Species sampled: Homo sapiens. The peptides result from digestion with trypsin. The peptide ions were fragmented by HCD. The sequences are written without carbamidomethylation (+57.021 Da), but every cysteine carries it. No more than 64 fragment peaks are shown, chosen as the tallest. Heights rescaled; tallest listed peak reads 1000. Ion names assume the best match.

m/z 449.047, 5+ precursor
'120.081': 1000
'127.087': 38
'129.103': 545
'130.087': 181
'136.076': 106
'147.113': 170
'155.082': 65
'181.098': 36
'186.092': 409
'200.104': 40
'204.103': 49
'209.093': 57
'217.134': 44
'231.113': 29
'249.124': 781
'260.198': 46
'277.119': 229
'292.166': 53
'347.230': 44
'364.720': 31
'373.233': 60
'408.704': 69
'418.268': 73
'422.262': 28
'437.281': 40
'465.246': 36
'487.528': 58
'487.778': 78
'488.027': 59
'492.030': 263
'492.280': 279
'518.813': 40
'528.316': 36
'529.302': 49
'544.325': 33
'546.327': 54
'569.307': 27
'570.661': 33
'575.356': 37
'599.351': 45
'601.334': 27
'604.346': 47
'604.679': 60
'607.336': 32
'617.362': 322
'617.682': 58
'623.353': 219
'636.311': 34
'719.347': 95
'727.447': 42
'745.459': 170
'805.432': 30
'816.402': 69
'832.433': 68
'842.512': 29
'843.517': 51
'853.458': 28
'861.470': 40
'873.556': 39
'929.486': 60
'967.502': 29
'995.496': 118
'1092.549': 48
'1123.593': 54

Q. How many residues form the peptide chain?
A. 19 residues in total.

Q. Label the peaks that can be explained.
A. 120.081 -> imm(F), 249.124 -> a2, 129.103 -> y1-H2O, 617.362 -> y6, 277.119 -> b2, 623.353 -> y16^3, 130.087 -> y1-NH3, 147.113 -> y1, 745.459 -> y7, 136.076 -> imm(Y), 418.268 -> y4, 816.402 -> b7, 408.704 -> b7^2, 155.082 -> int PG, 373.233 -> y7^2, 604.679 -> y15^3 M+1, 546.327 -> y5, 292.166 -> int YK, 529.302 -> y5-NH3, 604.346 -> y15^3, 260.198 -> y2, 599.351 -> y6-H2O, 347.230 -> y3, 727.447 -> y7-H2O, 437.281 -> y8^2, 200.104 -> int AQ, 518.813 -> y9^2, 873.556 -> y8, 127.087 -> int PG-CO, 575.356 -> y10^2, 528.316 -> y5-H2O, 570.661 -> y14^3, 364.720 -> y7-NH3^2

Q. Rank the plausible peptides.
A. FEPGTQRFELYKKAQASLK
Assignment confidence: 0.99

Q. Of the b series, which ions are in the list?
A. b2 and b7.

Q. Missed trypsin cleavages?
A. 3 missed: after R7, K12 and K13.

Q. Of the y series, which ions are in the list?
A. y1, y2, y3, y4, y5, y6, y7, y8, y9, y10, y14, y15 and y16.